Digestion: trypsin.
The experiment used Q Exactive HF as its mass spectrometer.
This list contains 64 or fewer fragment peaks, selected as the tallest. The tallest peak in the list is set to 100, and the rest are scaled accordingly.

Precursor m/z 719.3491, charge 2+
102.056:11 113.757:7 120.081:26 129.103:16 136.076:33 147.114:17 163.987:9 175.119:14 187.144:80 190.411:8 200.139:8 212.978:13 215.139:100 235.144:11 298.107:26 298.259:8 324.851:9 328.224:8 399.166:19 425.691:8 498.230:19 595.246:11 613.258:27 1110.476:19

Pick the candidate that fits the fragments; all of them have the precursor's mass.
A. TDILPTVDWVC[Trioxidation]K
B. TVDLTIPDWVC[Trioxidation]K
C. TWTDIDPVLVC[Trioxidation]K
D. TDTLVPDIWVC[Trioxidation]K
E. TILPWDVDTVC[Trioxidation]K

E (TILPWDVDTVC[Trioxidation]K).

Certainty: 90%
Assignments:
m/z 147.114: y1 +K
m/z 298.107: y2 +C[Trioxidation]
m/z 498.230: y4 +TV
m/z 613.258: y5 +D
m/z 1110.476: y9
m/z 215.139: b2 +TI
m/z 328.224: b3 +L
m/z 129.103: y1-H2O
m/z 595.246: y5-H2O
m/z 187.144: a2
m/z 399.166: internal PWD